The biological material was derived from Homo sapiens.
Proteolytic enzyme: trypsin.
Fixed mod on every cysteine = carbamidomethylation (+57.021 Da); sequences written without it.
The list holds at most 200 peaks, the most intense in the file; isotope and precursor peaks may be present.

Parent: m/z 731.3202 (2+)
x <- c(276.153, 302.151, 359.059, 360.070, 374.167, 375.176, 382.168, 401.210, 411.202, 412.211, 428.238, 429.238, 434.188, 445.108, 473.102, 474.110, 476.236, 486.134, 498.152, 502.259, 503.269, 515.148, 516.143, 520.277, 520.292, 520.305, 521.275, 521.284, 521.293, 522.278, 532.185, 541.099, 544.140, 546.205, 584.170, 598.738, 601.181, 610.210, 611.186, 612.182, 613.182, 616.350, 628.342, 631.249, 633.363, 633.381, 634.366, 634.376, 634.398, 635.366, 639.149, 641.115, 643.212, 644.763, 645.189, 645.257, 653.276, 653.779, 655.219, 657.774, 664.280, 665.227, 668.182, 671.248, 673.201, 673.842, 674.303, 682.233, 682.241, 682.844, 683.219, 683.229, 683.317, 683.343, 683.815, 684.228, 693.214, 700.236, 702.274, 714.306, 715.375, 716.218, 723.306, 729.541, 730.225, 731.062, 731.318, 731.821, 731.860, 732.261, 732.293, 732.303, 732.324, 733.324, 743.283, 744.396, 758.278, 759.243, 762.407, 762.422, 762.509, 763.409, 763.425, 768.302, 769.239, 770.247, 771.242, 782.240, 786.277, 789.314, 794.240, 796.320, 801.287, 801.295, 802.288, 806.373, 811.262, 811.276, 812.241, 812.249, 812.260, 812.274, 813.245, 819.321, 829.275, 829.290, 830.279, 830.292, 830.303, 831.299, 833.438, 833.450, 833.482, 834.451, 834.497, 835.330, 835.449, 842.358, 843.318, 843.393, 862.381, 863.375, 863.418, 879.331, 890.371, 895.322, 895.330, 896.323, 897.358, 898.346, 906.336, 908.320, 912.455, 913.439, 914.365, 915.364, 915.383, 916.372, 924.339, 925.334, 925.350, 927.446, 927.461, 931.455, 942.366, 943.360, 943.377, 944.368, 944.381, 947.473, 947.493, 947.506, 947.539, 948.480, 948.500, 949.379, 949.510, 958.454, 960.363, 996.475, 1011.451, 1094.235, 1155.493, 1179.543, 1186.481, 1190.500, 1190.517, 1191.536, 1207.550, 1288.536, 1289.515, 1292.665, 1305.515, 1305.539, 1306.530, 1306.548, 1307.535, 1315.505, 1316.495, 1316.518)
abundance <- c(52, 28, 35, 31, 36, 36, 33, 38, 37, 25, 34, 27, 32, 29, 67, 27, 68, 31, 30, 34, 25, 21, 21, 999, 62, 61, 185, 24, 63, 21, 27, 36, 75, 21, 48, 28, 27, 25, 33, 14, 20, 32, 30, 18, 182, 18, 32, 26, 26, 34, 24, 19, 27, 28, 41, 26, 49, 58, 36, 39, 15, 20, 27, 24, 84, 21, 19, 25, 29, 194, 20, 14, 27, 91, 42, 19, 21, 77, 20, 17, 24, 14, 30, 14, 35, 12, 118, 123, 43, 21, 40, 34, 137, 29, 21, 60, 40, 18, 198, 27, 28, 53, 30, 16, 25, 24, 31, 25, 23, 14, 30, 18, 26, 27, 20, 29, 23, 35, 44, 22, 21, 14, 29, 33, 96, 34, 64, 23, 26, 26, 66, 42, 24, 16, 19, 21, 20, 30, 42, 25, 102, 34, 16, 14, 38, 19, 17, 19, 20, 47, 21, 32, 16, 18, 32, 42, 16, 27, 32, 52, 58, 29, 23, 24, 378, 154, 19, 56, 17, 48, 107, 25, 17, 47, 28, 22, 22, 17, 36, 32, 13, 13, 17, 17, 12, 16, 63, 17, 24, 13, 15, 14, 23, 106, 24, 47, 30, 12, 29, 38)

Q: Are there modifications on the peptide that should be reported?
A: Yes: phosphorylation on Y4.

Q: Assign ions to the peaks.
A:
- 276.153: y2 +EK
- 520.277: y4 +PF
- 633.363: y5 +I
- 762.407: y6 +E
- 833.438: y7 +A
- 947.493: y8 +N
- 1190.517: y9 +Y(+79.97)
- 1305.539: y10 +D
- 653.276: y10²⁺
- 515.148: b4
- 700.236: b6 +NA
- 829.275: b7 +E
- 942.366: b8 +I
- 1186.481: b10 +PF
- 744.396: y6-H2O
- 644.763: y10-NH3²⁺
- 611.186: b5-H2O
- 682.233: b6-H2O
- 683.219: b6-NH3
- 811.276: b7-H2O
- 812.249: b7-NH3
- 925.334: b8-NH3
- 801.287: a7
- 914.365: a8
- 731.318: p²⁺
- 634.366: y5+i
- 653.779: y10²⁺+i
- 731.821: p²⁺+i
- 763.409: y6+i
- 802.288: a7+i
- 830.279: b7+i
- 943.377: b8+i
- 944.381: b8+2i
- 1306.548: y10+i

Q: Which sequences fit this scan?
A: {"GVDY(+79.97)NAEIPFEK": "near certain, 99%"}

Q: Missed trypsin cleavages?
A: No site was missed.